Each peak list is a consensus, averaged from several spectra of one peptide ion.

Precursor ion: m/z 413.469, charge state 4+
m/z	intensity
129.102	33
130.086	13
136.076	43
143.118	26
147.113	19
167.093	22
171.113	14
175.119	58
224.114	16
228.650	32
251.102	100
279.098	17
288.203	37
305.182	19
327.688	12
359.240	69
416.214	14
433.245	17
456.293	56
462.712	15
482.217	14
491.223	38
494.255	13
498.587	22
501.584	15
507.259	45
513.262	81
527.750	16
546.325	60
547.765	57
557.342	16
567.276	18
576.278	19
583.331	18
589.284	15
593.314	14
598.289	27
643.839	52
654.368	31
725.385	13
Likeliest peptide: (+57.02)-IGHTVEREDTPAIR
Confidence: 0.50
Other contenders: IGH(+57.02)TVEREDTPAIR [0.50]
Protein match: Large ribosomal subunit protein uL30 (rpmD, P0AG51)
Peak identities, taking the likeliest candidate: {"y3": 359.240, "y1": 175.119, "b9^2": 547.765, "y4": 456.293, "y11^2": 643.839, "y2": 288.203, "y4^2": 228.650, "b10^2": 598.289, "a1": 143.118, "y5": 557.342, "b10-H2O^2": 589.284, "b1": 171.113, "y10^2": 593.314, "y13^3": 494.255}

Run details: This sample is of Escherichia coli origin. Fragmentation was carried out by HCD.